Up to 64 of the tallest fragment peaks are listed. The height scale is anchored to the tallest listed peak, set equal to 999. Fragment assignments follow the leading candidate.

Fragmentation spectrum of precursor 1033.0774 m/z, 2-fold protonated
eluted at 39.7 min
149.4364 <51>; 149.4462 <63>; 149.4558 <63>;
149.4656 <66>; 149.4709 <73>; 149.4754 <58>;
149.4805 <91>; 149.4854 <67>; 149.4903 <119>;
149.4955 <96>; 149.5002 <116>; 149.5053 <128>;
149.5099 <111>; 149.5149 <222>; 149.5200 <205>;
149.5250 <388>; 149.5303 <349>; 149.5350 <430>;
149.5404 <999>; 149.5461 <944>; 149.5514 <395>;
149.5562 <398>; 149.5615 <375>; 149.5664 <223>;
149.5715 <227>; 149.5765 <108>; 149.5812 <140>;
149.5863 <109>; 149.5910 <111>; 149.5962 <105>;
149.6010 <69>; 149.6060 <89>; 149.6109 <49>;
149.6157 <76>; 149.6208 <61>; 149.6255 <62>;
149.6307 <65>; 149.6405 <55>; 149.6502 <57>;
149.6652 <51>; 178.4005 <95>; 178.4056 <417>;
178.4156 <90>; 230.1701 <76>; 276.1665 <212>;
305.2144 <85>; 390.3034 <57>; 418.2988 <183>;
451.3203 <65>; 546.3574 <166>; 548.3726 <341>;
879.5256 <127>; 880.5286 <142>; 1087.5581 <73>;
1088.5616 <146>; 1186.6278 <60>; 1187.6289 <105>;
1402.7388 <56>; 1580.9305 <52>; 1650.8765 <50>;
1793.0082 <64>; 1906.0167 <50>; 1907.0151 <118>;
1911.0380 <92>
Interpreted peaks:
451.3203  y(1)
548.3726  y(2)
879.5256  y(5)
418.2988  b(1)
546.3574  b(2)
1087.5581  b(7)
1186.6278  b(8)
390.3034  a(1)
305.2144  whole tag
880.5286  y(5) 13C
Candidates:
#1 [TMTpro]-LQPEEADVPAYPK[TMTpro] (prob. 0.90)
Mods: a TMTpro tag on the N-terminus and a TMTpro tag on K13; Formula: C82[13C]14H151N17[15N]4O28; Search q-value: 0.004; Precursor neutral mass: 2064.140 Da; Residues the ladder does not order: P3-D7, P9-Y11

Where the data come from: Sample species: Homo sapiens. Recorded for this sample: strain: HCT116; material: cell lysate; extract: soluble fraction after 48-58 °C heat gradient; multiplexed treatments: water control, O-acetyl-ADP-ribose, ADP-ribose, nicotinamide, NAD, AMP (1 mM each). The sample was digested using trypsin. Acquisition details: instrument Orbitrap Fusion Lumos, fragmentation HCD.